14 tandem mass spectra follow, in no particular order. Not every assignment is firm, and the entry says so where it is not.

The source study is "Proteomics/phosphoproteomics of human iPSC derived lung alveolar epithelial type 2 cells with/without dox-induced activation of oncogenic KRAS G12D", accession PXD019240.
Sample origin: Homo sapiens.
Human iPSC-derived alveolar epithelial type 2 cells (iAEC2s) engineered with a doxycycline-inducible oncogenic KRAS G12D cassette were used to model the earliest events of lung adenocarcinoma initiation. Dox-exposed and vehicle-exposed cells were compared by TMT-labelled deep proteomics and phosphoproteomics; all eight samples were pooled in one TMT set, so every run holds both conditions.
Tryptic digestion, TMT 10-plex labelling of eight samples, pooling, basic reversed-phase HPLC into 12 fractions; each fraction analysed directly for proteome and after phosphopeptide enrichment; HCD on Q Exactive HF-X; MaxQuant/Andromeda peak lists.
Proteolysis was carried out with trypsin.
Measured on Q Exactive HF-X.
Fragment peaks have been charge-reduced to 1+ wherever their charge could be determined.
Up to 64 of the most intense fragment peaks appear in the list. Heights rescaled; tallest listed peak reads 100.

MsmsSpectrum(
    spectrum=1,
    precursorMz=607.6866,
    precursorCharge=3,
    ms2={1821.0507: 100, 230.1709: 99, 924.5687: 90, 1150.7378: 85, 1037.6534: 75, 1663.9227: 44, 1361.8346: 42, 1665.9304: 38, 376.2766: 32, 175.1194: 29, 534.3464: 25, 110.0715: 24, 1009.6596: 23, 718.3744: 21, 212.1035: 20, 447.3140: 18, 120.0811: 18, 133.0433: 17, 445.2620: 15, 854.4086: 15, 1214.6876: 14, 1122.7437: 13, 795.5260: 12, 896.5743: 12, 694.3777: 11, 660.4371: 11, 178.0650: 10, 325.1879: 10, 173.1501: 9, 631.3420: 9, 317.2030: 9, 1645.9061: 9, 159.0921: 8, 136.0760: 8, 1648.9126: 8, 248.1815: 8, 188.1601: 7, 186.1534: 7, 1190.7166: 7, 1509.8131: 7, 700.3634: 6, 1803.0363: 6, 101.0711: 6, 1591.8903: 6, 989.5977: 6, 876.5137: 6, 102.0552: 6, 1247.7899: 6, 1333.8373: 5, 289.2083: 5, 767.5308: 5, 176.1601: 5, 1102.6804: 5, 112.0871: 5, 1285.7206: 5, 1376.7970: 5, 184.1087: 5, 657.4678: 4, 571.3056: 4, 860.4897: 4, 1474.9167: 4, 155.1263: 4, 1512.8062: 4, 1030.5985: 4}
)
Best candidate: (tmt)-SQWSLLSEK(tmt)QR picked at isotope +1 (strong, 90%)
Matched peaks: imm(Q) at 101.0711 | imm(E) at 102.0552 | imm(R-NH3) at 112.0871 | imm(W) at 159.0921 | y_1 at 175.1194 | intact tag at 230.1709 | a_1 at 289.2083 | b_1 at 317.2030 | b_2 at 445.2620 | b_3 at 631.3420 | y_3 at 660.4371 | b_4-H2O at 700.3634 | b_4 at 718.3744 | y_5 at 876.5137 | y_6 at 989.5977 | y_7 at 1102.6804

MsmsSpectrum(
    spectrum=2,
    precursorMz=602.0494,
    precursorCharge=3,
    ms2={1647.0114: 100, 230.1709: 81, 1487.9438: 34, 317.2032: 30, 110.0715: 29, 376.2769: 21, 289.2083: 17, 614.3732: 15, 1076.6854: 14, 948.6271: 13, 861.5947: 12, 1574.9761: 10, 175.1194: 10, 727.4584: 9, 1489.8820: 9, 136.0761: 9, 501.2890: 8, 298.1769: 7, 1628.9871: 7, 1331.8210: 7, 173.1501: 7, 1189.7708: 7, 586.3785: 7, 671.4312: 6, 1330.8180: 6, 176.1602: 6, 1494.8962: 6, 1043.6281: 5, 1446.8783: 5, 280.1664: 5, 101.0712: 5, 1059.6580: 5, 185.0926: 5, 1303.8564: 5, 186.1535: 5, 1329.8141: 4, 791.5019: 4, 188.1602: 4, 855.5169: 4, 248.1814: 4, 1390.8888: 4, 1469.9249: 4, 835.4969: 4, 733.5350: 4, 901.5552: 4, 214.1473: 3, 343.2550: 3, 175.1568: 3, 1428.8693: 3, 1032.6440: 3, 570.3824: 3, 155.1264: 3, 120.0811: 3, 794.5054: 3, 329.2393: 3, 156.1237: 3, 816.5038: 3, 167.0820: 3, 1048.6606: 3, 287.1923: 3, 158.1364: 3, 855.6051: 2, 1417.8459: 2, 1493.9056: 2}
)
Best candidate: (tmt)-SPSLLQSGAK(tmt)K(tmt) picked at isotope +1 (very strong, 99%)
Matched peaks: imm(Q) at 101.0712 | intact tag at 230.1709 | int. PSL-H2O at 280.1664 | a_1 at 289.2083 | int. PSL at 298.1769 | b_1 at 317.2032 | y_1 at 376.2769 | b_3 at 501.2890 | y_7-H2O++ at 586.3785 | b_4 at 614.3732 | b_5 at 727.4584 | y_2 at 733.5350 | b_6 at 855.5169 | y_4 at 861.5947 | y_5 at 948.6271 | y_6-NH3 at 1059.6580 | y_6 at 1076.6854 | y_7 at 1189.7708 | y_10-NH3 at 1469.9249

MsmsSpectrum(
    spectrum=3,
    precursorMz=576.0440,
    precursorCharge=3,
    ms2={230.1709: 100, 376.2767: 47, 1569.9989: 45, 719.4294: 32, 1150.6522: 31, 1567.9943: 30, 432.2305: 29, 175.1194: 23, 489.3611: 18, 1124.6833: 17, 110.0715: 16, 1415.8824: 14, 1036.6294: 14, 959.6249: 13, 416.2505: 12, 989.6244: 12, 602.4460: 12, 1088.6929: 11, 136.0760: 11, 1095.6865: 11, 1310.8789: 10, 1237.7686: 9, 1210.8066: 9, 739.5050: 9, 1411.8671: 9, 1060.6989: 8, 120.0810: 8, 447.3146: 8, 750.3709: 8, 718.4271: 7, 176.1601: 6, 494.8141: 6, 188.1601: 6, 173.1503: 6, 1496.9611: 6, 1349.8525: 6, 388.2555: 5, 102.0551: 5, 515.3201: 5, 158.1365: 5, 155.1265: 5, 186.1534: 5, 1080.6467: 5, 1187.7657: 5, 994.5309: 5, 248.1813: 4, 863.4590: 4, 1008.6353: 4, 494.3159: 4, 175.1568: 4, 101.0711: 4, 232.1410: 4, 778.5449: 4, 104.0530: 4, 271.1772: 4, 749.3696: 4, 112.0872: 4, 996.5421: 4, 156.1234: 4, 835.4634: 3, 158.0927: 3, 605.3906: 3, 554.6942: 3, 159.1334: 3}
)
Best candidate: (tmt)-WVNK(tmt)HLIK(tmt) picked at isotope +1 (very strong, 99%)
Matched peaks: imm(H) at 110.0715 | intact tag at 230.1709 | y_1 at 376.2767 | a_1 at 388.2555 | b_1 at 416.2505 | y_2 at 489.3611 | b_2 at 515.3201 | y_3 at 602.4460 | y_4 at 739.5050 | y_6 at 1210.8066 | b_7 at 1349.8525

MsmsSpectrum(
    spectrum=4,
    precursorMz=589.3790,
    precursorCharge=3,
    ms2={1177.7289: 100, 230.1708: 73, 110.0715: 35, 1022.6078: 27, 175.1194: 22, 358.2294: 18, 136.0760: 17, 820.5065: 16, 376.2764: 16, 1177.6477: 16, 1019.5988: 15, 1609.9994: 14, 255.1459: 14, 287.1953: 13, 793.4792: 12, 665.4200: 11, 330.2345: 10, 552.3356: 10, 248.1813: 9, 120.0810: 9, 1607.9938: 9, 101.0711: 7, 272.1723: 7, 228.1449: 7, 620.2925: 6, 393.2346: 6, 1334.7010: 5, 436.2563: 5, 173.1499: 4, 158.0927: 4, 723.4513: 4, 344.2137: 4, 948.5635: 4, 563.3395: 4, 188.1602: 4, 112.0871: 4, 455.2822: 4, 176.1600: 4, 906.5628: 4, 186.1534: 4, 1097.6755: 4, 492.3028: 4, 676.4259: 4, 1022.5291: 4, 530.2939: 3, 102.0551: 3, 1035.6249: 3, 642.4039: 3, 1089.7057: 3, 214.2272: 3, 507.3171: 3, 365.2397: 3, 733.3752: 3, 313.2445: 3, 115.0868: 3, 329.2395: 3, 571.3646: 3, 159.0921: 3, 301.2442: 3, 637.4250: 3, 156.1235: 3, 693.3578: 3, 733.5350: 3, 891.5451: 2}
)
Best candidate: (tmt)-YVALVQEK(tmt)K(tmt) picked at isotope +1 (moderate, 80%)
Matched peaks: imm(Q) at 101.0711 | imm(E) at 102.0551 | imm(Y) at 136.0760 | intact tag at 230.1708 | a_1 at 365.2397 | y_1 at 376.2764 | b_1 at 393.2346 | b_2 at 492.3028 | b_3 at 563.3395 | b_4 at 676.4259 | y_2 at 733.5350 | y_5 at 1089.7057

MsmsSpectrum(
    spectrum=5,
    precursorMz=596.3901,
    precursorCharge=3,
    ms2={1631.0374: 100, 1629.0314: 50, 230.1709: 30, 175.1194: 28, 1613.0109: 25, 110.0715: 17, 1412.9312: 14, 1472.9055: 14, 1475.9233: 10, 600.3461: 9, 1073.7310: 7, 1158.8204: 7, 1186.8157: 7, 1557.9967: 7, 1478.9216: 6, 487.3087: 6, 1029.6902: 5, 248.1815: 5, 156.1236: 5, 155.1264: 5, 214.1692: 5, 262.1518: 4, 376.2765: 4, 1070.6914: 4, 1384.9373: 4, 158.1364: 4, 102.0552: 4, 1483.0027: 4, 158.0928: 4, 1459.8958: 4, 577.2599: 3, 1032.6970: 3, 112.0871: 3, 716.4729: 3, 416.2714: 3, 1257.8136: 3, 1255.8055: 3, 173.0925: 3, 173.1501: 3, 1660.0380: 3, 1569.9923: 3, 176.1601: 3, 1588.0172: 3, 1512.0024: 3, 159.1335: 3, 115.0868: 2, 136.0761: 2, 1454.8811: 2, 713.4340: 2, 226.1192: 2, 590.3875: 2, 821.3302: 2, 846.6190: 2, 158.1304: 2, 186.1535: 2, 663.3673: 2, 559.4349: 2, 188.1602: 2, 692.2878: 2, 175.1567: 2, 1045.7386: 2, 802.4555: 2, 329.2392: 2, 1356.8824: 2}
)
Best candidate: (tmt)-K(tmt)EK(tmt)LPQVTR picked at isotope +1 (moderate, 65%)
Matched peaks: imm(E) at 102.0552 | imm(R-NH3) at 112.0871 | y_1-NH3 at 158.0928 | y_1 at 175.1194 | intact tag at 230.1709 | a_1 at 559.4349 | p-NH3+++ at 590.3875 | y_5 at 600.3461 | y_6 at 713.4340 | b_2 at 716.4729 | a_3 at 1045.7386 | y_7 at 1070.6914 | b_3 at 1073.7310 | a_4 at 1158.8204 | b_4 at 1186.8157

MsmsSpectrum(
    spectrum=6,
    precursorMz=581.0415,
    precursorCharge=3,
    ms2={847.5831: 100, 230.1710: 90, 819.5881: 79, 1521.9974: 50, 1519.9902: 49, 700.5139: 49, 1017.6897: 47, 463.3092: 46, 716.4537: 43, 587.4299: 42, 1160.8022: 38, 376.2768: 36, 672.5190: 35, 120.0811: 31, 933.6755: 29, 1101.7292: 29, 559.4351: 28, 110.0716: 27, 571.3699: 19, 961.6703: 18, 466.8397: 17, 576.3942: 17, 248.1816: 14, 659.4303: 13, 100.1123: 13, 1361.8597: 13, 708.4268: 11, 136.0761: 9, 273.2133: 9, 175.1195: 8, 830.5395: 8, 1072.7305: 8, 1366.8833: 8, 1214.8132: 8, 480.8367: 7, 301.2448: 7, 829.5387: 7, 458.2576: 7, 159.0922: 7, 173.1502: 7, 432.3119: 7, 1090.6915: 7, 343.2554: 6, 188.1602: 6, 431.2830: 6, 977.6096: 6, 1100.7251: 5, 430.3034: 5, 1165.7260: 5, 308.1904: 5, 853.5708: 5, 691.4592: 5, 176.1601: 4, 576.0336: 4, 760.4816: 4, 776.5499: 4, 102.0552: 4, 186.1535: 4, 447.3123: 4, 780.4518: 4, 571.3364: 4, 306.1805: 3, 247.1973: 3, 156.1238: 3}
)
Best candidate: (tmt)-K(tmt)LFIGM(ox)ISK(tmt) picked at isotope +1 (very strong, 99%)
Matched peaks: imm(F) at 120.0811 | intact tag at 230.1710 | y_1 at 376.2768 | y_2 at 463.3092 | b_4++ at 480.8367 | a_1 at 559.4351 | y_3 at 576.3942 | b_1 at 587.4299 | y_4-CH4SO at 659.4303 | a_2 at 672.5190 | b_2 at 700.5139 | y_5-CH4SO at 716.4537 | y_5 at 780.4518 | a_3 at 819.5881 | y_6-CH4SO at 829.5387 | y_6-CH4SO isotope at 830.5395 | b_3 at 847.5831 | b_5 at 1017.6897 | b_6-CH4SO at 1100.7251 | b_6-CH4SO isotope at 1101.7292

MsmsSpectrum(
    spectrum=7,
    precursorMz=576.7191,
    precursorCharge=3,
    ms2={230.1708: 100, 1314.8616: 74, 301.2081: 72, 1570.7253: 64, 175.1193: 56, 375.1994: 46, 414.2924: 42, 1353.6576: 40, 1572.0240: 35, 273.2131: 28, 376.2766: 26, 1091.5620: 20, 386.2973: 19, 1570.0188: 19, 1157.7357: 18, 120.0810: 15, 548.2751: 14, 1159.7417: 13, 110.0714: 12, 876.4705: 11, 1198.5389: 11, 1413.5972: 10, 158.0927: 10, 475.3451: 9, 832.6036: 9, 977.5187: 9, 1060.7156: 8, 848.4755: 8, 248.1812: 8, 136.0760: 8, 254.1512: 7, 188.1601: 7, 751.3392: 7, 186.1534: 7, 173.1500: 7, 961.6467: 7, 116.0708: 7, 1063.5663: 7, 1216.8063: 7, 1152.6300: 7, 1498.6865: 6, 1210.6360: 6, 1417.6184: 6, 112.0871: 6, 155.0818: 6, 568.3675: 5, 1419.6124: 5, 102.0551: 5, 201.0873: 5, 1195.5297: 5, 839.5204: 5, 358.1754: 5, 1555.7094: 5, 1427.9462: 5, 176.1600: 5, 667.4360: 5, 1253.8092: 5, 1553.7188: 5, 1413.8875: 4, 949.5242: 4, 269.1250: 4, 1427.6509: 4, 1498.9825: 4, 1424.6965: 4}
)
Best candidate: (tmt)-AIPGVVEK(tmt)VK(tmt) picked at isotope +1 (very strong, 99%)
Matched peaks: imm(E) at 102.0551 | intact tag at 230.1708 | int. PGV at 254.1512 | a_1 at 273.2131 | b_1 at 301.2081 | y_1 at 376.2766 | a_2 at 386.2973 | b_2 at 414.2924 | y_2 at 475.3451 | b_4 at 568.3675 | b_5 at 667.4360 | y_3 at 832.6036 | int. PGVVEK(tmt) at 839.5204 | y_4 at 961.6467 | y_5 at 1060.7156 | y_7 at 1216.8063

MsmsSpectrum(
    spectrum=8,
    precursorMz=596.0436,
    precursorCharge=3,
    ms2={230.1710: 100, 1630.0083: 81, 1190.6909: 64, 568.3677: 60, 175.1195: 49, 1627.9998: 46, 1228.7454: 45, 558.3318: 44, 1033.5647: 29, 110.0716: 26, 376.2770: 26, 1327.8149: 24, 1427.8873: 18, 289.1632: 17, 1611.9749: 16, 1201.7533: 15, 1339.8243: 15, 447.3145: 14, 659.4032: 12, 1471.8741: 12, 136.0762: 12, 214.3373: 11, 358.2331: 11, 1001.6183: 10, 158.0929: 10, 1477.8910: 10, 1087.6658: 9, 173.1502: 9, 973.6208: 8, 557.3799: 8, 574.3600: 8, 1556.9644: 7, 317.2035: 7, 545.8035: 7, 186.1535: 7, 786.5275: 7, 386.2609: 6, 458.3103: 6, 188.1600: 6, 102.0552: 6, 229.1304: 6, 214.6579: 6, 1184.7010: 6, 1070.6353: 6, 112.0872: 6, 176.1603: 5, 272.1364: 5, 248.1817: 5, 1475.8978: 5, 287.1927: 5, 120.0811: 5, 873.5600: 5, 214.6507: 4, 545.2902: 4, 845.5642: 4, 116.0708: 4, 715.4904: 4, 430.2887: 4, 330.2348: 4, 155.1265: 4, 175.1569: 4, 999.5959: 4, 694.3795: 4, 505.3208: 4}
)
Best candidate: (tmt)-QK(tmt)ASQNLVVLAR picked at isotope +1 (very strong, 99%)
Matched peaks: imm(R-NH3) at 112.0872 | y_1-NH3 at 158.0929 | y_1 at 175.1195 | y_2-NH3 at 229.1304 | intact tag at 230.1710 | a_1 at 330.2348 | b_1 at 358.2331 | y_4 at 458.3103 | y_5 at 557.3799 | b_6++ at 558.3318 | b_2 at 715.4904 | b_3 at 786.5275 | a_4 at 845.5642 | b_4 at 873.5600 | a_5 at 973.6208 | y_9 at 999.5959 | b_5 at 1001.6183 | y_10 at 1070.6353 | b_7 at 1228.7454 | b_8 at 1327.8149 | y_11 at 1427.8873

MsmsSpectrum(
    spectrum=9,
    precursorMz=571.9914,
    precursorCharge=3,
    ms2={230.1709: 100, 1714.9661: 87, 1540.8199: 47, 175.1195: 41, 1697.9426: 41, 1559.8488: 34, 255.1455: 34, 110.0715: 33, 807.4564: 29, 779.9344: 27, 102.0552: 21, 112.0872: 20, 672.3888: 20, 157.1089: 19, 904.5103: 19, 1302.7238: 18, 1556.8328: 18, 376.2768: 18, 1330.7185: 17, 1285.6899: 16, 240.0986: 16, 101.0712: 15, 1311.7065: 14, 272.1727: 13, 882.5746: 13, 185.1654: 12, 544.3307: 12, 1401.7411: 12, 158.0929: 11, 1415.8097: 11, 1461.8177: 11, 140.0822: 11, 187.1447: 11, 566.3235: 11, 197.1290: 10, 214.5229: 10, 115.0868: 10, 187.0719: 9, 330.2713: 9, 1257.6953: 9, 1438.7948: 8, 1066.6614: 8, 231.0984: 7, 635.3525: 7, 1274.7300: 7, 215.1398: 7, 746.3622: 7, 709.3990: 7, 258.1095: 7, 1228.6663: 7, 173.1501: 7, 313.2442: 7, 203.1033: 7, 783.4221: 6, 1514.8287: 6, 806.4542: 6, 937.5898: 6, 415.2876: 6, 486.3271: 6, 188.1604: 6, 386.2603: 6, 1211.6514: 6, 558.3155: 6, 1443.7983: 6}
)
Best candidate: RPWEK(tmt)NSTTLPR (moderate, 75%)
Matched peaks: imm(E) at 102.0552 | imm(R-NH3) at 112.0872 | y_1-H2O at 157.1089 | y_1-NH3 at 158.0929 | y_1 at 175.1195 | intact tag at 230.1709 | y_2-NH3 at 255.1455 | y_2 at 272.1727 | p-NH3+++ at 566.3235 | b_8-NH3 at 1211.6514 | b_8 at 1228.6663 | y_9-NH3 at 1257.6953 | y_9 at 1274.7300 | b_9-H2O at 1311.7065 | y_10-NH3 at 1443.7983 | y_11-NH3 at 1540.8199

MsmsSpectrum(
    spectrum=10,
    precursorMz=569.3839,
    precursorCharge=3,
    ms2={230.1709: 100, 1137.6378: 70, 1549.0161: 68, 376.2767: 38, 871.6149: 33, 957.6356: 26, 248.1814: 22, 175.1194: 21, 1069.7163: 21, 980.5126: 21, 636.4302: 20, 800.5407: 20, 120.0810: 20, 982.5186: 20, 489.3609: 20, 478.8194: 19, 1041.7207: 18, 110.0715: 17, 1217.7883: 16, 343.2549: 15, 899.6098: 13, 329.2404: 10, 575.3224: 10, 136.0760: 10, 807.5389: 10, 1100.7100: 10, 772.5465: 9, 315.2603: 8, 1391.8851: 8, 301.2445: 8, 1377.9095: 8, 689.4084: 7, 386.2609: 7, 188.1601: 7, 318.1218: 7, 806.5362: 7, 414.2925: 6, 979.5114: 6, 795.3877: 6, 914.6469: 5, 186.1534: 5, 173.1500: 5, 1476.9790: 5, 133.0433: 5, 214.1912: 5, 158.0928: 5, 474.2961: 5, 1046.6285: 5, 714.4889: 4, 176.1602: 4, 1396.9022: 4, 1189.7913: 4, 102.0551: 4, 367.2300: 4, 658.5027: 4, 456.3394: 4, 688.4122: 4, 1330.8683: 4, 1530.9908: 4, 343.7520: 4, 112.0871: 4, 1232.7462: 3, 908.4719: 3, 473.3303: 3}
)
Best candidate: (tmt)-VK(tmt)NVGIFLK(tmt) picked at isotope +1 (very strong, 99%)
Matched peaks: imm(F) at 120.0810 | intact tag at 230.1709 | a_1 at 301.2445 | b_1 at 329.2404 | b_2++ at 343.7520 | y_1 at 376.2767 | b_5++ at 478.8194 | y_2 at 489.3609 | y_3 at 636.4302 | a_2 at 658.5027 | a_3 at 772.5465 | b_3 at 800.5407 | y_5 at 806.5362 | y_5 isotope at 807.5389 | a_4 at 871.6149 | b_4 at 899.6098 | a_6 at 1041.7207 | b_6 at 1069.7163

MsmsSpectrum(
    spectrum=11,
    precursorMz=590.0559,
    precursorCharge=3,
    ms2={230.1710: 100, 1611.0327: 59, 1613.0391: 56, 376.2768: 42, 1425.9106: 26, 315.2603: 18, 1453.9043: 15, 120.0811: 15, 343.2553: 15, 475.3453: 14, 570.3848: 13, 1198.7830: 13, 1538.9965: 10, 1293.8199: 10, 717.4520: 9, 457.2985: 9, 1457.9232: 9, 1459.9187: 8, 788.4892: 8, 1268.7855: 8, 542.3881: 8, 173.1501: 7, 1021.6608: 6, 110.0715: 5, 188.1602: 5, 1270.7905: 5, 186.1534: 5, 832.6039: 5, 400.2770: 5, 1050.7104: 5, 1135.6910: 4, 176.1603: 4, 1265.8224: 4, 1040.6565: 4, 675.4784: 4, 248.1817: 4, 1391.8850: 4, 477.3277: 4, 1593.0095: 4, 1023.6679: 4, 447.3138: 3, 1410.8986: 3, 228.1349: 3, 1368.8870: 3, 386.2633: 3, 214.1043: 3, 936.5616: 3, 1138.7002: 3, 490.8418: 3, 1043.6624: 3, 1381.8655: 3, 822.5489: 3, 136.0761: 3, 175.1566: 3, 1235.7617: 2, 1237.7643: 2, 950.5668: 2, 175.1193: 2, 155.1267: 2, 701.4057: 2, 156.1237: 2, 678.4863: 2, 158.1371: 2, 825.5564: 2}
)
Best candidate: (tmt)-IGGIFAFK(tmt)VK(tmt) picked at isotope +1 (very strong, 99%)
Matched peaks: imm(F) at 120.0811 | int. GGI at 228.1349 | intact tag at 230.1710 | a_1 at 315.2603 | b_1 at 343.2553 | y_1 at 376.2768 | b_2 at 400.2770 | b_3 at 457.2985 | y_2 at 475.3453 | a_4 at 542.3881 | b_4 at 570.3848 | b_5 at 717.4520 | b_6 at 788.4892 | y_3 at 832.6039 | y_5 at 1050.7104 | b_9 at 1391.8850

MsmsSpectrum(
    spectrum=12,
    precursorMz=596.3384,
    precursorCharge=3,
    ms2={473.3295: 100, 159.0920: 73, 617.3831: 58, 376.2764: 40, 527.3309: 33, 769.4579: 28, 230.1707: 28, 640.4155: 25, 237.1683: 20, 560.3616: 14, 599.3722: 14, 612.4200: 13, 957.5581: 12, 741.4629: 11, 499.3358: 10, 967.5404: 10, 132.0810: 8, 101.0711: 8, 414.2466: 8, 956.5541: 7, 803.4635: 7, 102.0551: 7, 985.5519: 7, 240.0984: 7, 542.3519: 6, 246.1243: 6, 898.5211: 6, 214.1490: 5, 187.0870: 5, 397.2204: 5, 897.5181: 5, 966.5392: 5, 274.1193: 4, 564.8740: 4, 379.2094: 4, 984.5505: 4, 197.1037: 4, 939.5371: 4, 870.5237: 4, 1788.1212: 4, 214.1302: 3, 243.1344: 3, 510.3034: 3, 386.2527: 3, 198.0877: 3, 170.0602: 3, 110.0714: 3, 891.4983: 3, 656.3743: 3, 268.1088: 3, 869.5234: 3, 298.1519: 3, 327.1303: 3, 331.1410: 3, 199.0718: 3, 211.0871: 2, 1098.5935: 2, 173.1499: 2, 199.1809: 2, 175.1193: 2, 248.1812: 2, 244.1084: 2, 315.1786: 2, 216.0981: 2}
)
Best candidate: GRTVIIEQSWGSPK(tmt) (very strong, 99%)
Matched peaks: imm(Q) at 101.0711 | imm(E) at 102.0551 | imm(W) at 159.0920 | b_2-NH3 at 197.1037 | int. QS-H2O at 198.0877 | b_2 at 214.1302 | int. QS at 216.0981 | intact tag at 230.1707 | y_2++ at 237.1683 | int. IE at 243.1344 | int. WG at 244.1084 | int. SW-CO at 246.1243 | int. SW at 274.1193 | b_3-NH3 at 298.1519 | b_3 at 315.1786 | int. SWG at 331.1410 | y_1 at 376.2764 | a_4 at 386.2527 | b_4-NH3 at 397.2204 | b_4 at 414.2466 | y_2 at 473.3295 | a_5 at 499.3358 | b_5-NH3 at 510.3034 | b_5 at 527.3309 | y_3-H2O at 542.3519 | y_3 at 560.3616 | y_4-H2O at 599.3722 | a_6 at 612.4200 | y_4 at 617.3831 | b_6 at 640.4155 | a_7 at 741.4629 | b_7 at 769.4579 | y_5 at 803.4635 | a_8 at 869.5234 | b_8 at 897.5181 | a_9 at 956.5541 | b_9-H2O at 966.5392 | b_9 at 984.5505

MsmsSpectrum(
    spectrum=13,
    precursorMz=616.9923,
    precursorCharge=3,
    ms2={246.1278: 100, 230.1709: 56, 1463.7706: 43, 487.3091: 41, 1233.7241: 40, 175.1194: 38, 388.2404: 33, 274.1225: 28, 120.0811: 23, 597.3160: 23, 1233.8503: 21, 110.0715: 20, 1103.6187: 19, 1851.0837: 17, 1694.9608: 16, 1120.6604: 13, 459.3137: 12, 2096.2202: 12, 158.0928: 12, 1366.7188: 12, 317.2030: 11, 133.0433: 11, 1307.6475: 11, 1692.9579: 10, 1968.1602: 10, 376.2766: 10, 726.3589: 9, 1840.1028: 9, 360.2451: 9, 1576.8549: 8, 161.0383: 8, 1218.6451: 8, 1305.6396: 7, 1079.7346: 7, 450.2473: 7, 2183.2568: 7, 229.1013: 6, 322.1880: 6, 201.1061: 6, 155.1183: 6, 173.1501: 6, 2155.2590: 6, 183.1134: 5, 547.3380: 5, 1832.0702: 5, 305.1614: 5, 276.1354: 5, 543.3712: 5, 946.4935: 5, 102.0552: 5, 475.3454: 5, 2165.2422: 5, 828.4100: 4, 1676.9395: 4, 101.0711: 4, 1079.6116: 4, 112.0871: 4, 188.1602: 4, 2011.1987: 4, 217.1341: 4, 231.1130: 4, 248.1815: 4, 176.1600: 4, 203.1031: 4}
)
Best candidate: C(cam)ILPFDK(tmt)ETGFHR (very weak, 35%)
Matched peaks: imm(E) at 102.0552 | imm(H) at 110.0715 | imm(R-NH3) at 112.0871 | imm(F) at 120.0811 | a_1 at 133.0433 | y_1-NH3 at 158.0928 | y_1 at 175.1194 | intact tag at 230.1709 | a_2 at 246.1278 | b_2 at 274.1225 | b_7 at 1103.6187 | y_8 at 1218.6451

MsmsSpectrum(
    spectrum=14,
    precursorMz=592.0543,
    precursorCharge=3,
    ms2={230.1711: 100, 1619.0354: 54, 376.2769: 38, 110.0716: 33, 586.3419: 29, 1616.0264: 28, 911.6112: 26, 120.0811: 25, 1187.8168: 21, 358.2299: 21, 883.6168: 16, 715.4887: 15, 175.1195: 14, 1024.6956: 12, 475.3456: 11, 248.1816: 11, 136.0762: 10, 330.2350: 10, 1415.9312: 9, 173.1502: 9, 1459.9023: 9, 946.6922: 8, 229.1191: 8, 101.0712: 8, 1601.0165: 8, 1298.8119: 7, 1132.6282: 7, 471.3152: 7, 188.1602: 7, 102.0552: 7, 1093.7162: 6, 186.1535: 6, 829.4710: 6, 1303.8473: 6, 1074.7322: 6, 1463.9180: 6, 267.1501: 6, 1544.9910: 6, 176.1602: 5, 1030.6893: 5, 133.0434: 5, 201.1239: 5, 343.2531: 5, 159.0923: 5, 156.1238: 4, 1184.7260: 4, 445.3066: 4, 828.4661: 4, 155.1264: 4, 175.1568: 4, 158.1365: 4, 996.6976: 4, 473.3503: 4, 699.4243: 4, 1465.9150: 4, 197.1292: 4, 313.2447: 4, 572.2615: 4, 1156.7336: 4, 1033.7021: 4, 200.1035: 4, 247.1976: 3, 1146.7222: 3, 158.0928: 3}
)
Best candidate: (tmt)-QLDIELK(tmt)VK(tmt) picked at isotope +1 (very strong, 99%)
Matched peaks: imm(Q) at 101.0712 | imm(E) at 102.0552 | intact tag at 230.1711 | a_1 at 330.2350 | b_1 at 358.2299 | y_1 at 376.2769 | b_2 at 471.3152 | y_4++ at 473.3503 | y_2 at 475.3456 | b_3 at 586.3419 | b_4 at 699.4243 | b_5 at 828.4661 | b_5 isotope at 829.4710 | y_5 at 1074.7322 | y_6 at 1187.8168 | b_7 at 1298.8119 | y_8 at 1415.9312